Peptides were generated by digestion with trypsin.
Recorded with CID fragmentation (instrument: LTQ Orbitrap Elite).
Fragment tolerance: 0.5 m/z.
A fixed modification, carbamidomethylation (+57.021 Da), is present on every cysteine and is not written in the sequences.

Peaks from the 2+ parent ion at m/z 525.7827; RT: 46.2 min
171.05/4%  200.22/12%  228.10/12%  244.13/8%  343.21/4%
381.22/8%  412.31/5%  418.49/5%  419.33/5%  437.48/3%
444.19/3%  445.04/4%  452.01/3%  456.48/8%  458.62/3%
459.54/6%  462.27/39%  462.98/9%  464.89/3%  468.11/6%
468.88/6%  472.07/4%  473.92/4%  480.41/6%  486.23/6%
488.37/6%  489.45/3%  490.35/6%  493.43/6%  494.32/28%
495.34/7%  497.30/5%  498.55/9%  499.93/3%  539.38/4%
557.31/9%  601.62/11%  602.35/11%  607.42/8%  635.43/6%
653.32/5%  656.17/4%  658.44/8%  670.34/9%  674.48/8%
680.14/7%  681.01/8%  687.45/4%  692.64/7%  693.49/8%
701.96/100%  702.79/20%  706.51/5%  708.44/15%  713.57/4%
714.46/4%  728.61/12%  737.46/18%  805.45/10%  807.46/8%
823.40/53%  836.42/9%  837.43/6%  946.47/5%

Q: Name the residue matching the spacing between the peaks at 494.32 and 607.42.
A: gap=113.10; residue=leucine or isoleucine (L/I); residue mass=113.08

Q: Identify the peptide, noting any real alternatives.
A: NLDTLLHPQ (0.99)

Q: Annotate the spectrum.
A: 244.13 y2; 381.22 y3; 494.32 y4; 607.42 y5; 708.44 y6; 823.40 y7; 412.31 y7^2; 468.88 y8^2; 228.10 b2; 343.21 b3; 444.19 b4; 557.31 b5; 670.34 b6; 807.46 b7; 805.45 y7-H2O; 539.38 b5-H2O; 653.32 b6-NH3; 200.22 a2; 495.34 y4 iso1